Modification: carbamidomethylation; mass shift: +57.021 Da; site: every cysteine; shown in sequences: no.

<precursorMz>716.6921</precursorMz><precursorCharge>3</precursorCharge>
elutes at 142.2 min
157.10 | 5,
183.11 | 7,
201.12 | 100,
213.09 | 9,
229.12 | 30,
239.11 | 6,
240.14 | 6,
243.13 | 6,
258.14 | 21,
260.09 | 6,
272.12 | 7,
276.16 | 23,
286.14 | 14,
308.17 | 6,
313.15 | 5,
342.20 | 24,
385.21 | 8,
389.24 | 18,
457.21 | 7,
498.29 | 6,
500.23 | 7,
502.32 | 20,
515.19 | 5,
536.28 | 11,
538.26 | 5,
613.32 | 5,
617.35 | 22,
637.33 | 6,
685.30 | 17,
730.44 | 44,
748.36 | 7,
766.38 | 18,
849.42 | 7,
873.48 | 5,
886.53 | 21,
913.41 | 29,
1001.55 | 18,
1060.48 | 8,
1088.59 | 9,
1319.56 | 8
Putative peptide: DLGIHTEM(ox)FSDGVLDLIEK [near certain]
PTMs: oxidation on M8
Molecular formula: C94H150N22O33S
Error: +4.1 ppm
Intensity explained: 88%
Bonds covered: 15 of 18
Species: Caenorhabditis elegans
Precursor neutral mass: 2147.054 Da
Order not shown by the fragments: D1-L2, I4-H5, E18-K19
Fragment matches: 201.12: a2; 730.44: y6; 229.12: b2; 913.41: b8; 342.20: internal LDL; 276.16: y2; 617.35: y5; 258.14: a3; 886.53: y8; 502.32: y4; 1001.55: y9; 389.24: y3; 766.38: b7; 286.14: b3; 536.28: b5; 1088.59: y10; 385.21: internal DGVL; 1060.48: b9; 1319.56: b12; 272.12: internal DGV; 748.36: b7-H2O; 457.21: b8++; 849.42: b8-CH4SO; 308.17: internal GIH; 637.33: b6; 260.09: internal SDG; 243.13: internal IE; 239.11: internal HT; 515.19: internal HTEM(ox); 157.10: internal GV

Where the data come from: The study's record names Caenorhabditis elegans and Homo sapiens. Protein cleavage by trypsin. Fragmentation by HCD; spectra measured on Q Exactive HF.